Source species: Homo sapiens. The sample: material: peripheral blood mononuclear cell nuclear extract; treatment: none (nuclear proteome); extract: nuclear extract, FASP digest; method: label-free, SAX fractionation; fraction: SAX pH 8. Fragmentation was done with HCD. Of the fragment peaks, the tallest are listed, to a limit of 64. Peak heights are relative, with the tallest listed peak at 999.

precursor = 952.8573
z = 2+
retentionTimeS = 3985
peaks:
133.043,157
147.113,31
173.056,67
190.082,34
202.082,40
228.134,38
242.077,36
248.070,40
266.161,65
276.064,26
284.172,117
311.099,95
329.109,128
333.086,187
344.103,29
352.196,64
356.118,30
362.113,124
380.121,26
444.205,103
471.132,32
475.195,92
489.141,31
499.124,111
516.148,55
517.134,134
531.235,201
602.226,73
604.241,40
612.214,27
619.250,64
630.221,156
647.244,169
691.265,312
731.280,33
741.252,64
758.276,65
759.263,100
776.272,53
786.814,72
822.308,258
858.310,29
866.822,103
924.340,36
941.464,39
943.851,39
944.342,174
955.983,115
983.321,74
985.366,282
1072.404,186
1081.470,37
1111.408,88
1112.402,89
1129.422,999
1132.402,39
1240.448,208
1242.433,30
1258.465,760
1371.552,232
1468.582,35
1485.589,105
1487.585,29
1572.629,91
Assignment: GDC[Carbamidomethyl]SNLEGSYMC[Carbamidomethyl]SC[Carbamidomethyl]HK, probability 99%
Mods: carbamidomethylation on C3, carbamidomethylation on C12 and carbamidomethylation on C14
Precursor mass error: +2.3 ppm
Intensity explained: 83%
Backbone bonds with an ion: 15 of 15
Protein match: Latent-transforming growth factor beta-binding protein 1 (LTBP1, Q14766)
Position in protein: 1051-1066
Order taken from the database: none
Identified fragments:
147.113	y1
284.172	y2
444.205	y3
531.235	y4
691.265	y5
822.308	y6
985.366	y7
1072.404	y8
1129.422	y9
1258.465	y10
1371.552	y11
1485.589	y12
1572.629	y13
786.814	y13++
866.822	y14++
924.340	y15++
173.056	b2
333.086	b3
647.244	b6
266.161	y2-H2O
1111.408	y9-H2O
1112.402	y9-NH3
1240.448	y10-H2O
1468.582	y12-NH3
858.310	y14-NH3++
516.148	b5-H2O
517.134	b5-NH3
630.221	b6-NH3
758.276	b7-H2O
759.263	b7-NH3
619.250	a6
943.851	precursor-H2O++
944.342	precursor-NH3++
202.082	internal-SN
228.134	internal-NL
248.070	internal-C[Carbamidomethyl]S
276.064	internal-DC[Carbamidomethyl]
344.103	internal-C[Carbamidomethyl]SN-H2O
362.113	internal-C[Carbamidomethyl]SN
475.195	internal-C[Carbamidomethyl]SNL
133.043	Imm-C(cam)